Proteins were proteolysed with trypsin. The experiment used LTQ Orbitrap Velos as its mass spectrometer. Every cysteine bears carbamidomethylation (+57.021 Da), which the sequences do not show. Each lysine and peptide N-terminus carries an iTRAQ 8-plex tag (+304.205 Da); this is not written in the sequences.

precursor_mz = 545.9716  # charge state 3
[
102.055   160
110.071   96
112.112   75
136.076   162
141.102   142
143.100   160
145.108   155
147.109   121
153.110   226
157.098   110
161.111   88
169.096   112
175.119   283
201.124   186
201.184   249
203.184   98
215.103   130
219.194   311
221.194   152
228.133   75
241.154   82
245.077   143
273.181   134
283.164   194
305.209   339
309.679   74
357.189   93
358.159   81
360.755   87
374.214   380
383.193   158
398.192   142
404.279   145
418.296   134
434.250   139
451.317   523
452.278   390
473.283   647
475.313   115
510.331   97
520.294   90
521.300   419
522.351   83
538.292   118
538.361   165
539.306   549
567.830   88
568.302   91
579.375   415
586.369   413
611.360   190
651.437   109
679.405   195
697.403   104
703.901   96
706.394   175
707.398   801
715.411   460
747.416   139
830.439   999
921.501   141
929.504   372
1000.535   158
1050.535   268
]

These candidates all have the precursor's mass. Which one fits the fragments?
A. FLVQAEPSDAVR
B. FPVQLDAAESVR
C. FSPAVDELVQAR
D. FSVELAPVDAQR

Answer: C (FSPAVDELVQAR). b and y ion matches: 2 for A, 2 for B, 13 for C and 4 for D.

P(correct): 0.99
Annotation: 102.055: imm(E) | 141.102: internal PA-CO | 169.096: internal PA | 175.119: y1 | 215.103: internal VD | 228.133: internal VQ | 245.077: internal DE | 357.189: y3-NH3 | 358.159: internal DEL | 374.214: y3 | 383.193: internal PAVD | 452.278: b1 | 473.283: y4 | 521.300: b2-H2O | 539.306: b2 | 586.369: y5 | 679.405: a4 | 697.403: y6-H2O | 707.398: b4 | 715.411: y6 | 830.439: y7 | 921.501: b6 | 929.504: y8 | 1000.535: y9 | 1050.535: b7